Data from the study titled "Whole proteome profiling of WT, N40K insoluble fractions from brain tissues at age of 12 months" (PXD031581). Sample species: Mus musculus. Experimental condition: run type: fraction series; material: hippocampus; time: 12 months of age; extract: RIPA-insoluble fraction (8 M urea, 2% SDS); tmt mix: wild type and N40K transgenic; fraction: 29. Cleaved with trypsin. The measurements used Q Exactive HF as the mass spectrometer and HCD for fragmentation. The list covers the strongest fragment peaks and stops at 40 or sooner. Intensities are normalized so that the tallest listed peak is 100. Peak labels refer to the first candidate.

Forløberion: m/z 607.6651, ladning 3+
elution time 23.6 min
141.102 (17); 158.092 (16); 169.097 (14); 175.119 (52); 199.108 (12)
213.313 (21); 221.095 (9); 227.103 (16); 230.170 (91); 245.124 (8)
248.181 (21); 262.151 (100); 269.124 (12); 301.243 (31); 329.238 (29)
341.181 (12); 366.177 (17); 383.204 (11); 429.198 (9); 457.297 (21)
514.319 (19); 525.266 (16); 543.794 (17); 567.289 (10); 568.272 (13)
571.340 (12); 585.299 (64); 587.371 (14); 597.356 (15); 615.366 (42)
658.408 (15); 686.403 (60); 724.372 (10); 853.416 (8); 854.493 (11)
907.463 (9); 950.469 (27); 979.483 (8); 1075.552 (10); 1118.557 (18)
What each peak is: 175.119 = y1, 262.151 = y2, 585.299 = y5, 329.238 = b1, 457.297 = b2, 514.319 = b3, 615.366 = b4, 686.403 = b5, 854.493 = b7, 158.092 = y1-NH3, 245.124 = y2-NH3, 567.289 = y5-H2O, 568.272 = y5-NH3, 724.372 = y6-NH3, 853.416 = y7-NH3, 950.469 = y8-NH3, 1118.557 = y10-NH3, 597.356 = b4-H2O, 301.243 = a1, 587.371 = a4, 658.408 = a5, 141.102 = int. AP-CO, 169.097 = int. AP, 199.108 = int. PE-CO, 227.103 = int. PE, 341.181 = int. TAPA, 383.204 = int. PER, 230.170 = cleaved tag
Putative IDs:
1. [TMT6plex]-VQGTAPAPERPPESR, 99%
Calculated mass: 1819.9743 Da
Precursor mass error: -0.5 ppm
Explained intensity: 82%
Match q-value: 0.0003
Protein: Rho GTPase-activating protein 32 (Arhgap32, Q811P8)
Measured neutral mass: 1819.973 Da
Stretches of unproven order: P6-A7, P8-R10, P11-E13